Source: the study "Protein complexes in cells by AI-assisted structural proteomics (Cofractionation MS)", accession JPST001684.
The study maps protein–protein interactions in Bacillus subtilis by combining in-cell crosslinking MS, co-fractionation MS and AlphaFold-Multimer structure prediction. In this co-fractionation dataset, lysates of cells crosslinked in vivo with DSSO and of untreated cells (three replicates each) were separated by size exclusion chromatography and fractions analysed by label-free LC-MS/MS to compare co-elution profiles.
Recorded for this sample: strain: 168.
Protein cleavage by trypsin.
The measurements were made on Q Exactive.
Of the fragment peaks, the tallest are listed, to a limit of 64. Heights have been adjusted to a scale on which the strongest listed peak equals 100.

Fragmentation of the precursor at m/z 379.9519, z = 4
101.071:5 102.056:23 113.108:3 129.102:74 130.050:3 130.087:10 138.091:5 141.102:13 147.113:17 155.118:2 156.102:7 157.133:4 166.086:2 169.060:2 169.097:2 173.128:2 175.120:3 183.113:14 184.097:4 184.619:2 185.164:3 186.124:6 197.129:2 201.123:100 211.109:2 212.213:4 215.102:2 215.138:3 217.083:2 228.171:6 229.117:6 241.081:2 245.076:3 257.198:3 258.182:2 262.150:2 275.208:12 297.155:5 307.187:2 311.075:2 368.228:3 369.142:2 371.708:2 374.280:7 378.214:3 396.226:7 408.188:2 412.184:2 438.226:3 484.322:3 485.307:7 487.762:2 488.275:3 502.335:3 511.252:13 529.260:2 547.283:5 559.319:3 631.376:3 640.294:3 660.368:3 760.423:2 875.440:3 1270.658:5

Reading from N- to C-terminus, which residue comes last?
Residue: lysine (K).

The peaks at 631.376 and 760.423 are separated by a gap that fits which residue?
The distance between the peaks is 129.047, which fits the residue mass of glutamate (E), 129.043.

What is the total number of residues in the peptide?
It contains 13 residues.

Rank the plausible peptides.
DLEGKVDEEQVKK 99%

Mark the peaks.
101.071 imm. Q, 102.056 imm. E, 129.102 y1-H2O, 130.087 y1-NH3, 147.113 y1, 186.124 int(GK), 201.123 a2, 211.109 b2-H2O, 215.102 int(VD), 217.083 int(DE-CO), 228.171 int(KV), 229.117 b2, 245.076 int(DE), 257.198 y2-H2O, 258.182 y2-NH3, 275.208 y2, 307.187 y5-H2O^2, 371.708 y6-H2O^2, 374.280 y3, 438.226 y7^2, 484.322 y4-H2O, 485.307 y4-NH3, 487.762 y8^2, 502.335 y4, 631.376 y5, 760.423 y6, 875.440 y7, 1270.658 y11-H2O

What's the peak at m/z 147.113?
The signal at m/z 147.113 is annotated y1: the last residue (K), charge 1+.

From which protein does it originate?
Chaperone protein DnaK (dnaK, P17820), residues 522 to 534.

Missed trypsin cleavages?
2 missed: after K5 and K12.